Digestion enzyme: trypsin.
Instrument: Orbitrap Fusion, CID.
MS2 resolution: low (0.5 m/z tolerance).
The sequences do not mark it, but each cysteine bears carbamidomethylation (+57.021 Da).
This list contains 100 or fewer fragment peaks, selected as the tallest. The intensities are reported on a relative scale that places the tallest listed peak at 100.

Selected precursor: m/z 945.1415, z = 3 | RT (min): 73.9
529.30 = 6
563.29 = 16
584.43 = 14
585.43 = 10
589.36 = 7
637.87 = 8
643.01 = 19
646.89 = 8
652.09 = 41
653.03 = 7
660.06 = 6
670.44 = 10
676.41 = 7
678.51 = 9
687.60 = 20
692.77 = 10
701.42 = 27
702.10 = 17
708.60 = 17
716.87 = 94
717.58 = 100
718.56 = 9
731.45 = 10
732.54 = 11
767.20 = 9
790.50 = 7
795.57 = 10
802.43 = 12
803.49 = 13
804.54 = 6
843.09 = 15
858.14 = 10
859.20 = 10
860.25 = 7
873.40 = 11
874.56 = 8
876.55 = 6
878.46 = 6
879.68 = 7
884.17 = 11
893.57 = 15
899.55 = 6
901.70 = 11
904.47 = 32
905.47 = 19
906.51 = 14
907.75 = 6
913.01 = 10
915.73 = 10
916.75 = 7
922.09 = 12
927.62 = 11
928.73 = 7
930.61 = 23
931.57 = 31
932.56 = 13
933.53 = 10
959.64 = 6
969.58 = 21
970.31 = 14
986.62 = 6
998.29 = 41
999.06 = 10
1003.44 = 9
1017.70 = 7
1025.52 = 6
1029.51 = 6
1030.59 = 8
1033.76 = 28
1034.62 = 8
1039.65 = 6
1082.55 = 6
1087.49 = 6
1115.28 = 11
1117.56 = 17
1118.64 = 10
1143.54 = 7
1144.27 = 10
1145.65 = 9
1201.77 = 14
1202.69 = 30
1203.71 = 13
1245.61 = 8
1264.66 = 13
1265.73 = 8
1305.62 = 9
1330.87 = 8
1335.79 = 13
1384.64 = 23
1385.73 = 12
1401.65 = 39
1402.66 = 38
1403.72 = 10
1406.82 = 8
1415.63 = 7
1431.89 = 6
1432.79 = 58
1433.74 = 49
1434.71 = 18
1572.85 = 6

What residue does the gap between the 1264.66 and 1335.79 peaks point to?
Gap 71.13: alanine (A), residue mass 71.04.

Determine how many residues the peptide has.
Residues: 25.

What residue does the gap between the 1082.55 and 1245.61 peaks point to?
A gap of 163.06 fits tyrosine (Y), residue mass 163.06.

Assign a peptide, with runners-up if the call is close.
{"QLLDHAAEFGYGVPAFNVNNLEQMR": 0.99}

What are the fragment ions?
y4 (563.29); b5-H2O (589.36); b12-H2O^2+ (643.01); b12^2+ (652.09); y5 (676.41); b6 (678.51); b13^2+ (701.42); y12^2+ (716.87); b7-H2O (731.45); y6 (790.50); b16^2+ (859.20); y15^2+ (876.55); b8 (878.46); y7 (904.47); y7 13C (905.47); y8 (1003.44); b9 (1025.52); b10 (1082.55); y9 (1117.56); y9 13C (1118.64); b11 (1245.61); y10 (1264.66); y10 13C (1265.73); y11 (1335.79); b13 (1401.65); b13 13C (1402.66); y12 (1432.79); y12 13C (1433.74)

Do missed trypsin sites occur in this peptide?
No missed cleavages.

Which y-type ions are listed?
y4, y5, y6, y7, y8, y9, y10, y11, y12 and y15.